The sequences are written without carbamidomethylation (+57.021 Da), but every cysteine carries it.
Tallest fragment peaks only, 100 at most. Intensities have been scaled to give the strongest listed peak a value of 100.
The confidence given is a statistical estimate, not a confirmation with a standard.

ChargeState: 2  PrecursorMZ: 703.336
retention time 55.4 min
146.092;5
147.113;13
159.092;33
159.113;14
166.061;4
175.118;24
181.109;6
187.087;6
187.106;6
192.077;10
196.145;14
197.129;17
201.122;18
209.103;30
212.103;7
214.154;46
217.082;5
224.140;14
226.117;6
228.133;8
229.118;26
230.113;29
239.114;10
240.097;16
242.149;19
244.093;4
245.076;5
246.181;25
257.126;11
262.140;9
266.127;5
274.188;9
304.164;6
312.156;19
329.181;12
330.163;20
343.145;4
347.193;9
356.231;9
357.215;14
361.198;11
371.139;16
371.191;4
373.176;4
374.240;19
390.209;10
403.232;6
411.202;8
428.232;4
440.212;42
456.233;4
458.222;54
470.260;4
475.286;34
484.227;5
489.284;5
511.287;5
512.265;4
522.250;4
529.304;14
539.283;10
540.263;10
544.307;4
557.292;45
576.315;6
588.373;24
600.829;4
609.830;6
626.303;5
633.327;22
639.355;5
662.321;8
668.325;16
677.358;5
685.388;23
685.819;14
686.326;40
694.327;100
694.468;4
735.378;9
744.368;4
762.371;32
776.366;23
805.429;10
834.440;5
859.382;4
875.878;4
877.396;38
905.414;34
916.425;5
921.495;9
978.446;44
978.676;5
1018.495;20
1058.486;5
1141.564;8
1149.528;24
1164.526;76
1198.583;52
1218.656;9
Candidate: QIWTDEGSVSQR
How sure: 99%
Modifications: none
Monoisotopic mass: 1404.6634 Da
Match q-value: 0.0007
Protein's organism: Cricetulus griseus
Observed mass: 1404.657 Da
Order not shown by the fragments: Q1-I2, S8-V9, S10-Q11
Annotation: y1+ 175.12, y3+ 390.21, y5+ 576.32, y6+ 633.33, y7+ 762.37, y8+ 877.40, y9+ 978.45, y10+ 1164.53, b2+ 242.15, b3+ 428.23, y7-H2O+ 744.37, y8-H2O+ 859.38, b2-H2O+ 224.14, b3-NH3+ 411.20, a2+ 214.15, p-H2O++ 694.33, immonium W 159.09
Likely also present: QQMLENQMEVR/2 at m/z 703.33, with b2+ 257.13, y2+ 274.19, y3+ 403.23, y6+ 776.37, y7+ 905.41, y8+ 1018.50

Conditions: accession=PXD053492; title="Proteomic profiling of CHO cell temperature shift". Sample from Cricetulus griseus. The sample: strain: CHO-K1 (monoclonal antibody producing); material: cells; medium: SFM-II; treatment: temperature shift to 31 °C. Proteins were cut into peptides with trypsin. MS2 spectra: HCD, acquired on Orbitrap Eclipse.